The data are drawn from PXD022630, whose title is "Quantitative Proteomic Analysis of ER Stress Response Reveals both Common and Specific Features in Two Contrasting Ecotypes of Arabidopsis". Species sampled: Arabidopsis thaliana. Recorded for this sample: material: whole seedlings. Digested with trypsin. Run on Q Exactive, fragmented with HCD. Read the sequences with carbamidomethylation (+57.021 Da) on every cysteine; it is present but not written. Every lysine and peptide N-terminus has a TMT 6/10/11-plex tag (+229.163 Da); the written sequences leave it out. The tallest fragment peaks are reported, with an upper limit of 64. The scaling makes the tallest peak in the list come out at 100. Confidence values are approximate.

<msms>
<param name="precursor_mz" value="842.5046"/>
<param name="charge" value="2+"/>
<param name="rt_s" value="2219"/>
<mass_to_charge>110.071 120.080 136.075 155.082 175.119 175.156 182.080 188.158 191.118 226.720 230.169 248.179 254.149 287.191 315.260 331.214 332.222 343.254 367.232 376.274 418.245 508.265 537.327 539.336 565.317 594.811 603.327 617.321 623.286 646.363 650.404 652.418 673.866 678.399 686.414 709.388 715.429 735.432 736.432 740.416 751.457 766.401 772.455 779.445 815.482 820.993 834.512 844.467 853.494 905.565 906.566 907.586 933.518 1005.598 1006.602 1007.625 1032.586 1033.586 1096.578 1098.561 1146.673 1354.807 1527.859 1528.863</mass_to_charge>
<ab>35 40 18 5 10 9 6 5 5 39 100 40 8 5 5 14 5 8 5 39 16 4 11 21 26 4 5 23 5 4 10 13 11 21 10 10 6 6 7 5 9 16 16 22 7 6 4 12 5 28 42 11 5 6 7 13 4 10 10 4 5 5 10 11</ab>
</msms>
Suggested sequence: TSFLTPGVIYK
Confidence: confident, 99%
Not ruled out: none
Mods: only the fixed ones | Share of listed intensity explained: 46% | Bonds covered: 9 of 10 | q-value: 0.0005 | Precursor neutral mass: 1682.995 Da
Identified fragments: 120.080 imm(F) | 136.075 imm(Y) | 230.169 cleaved tag | 254.149 internal-PGV | 331.214 b1 | 332.222 b1 isotope | 367.232 internal-PGVI | 376.274 y1 | 418.245 b2 | 539.336 y2 | 565.317 b3 | 650.404 a4 | 652.418 y3 | 678.399 b4 | 751.457 a5 | 779.445 b5 | 905.565 y6 | 933.518 b7 | 1006.602 y7 | 1032.586 b8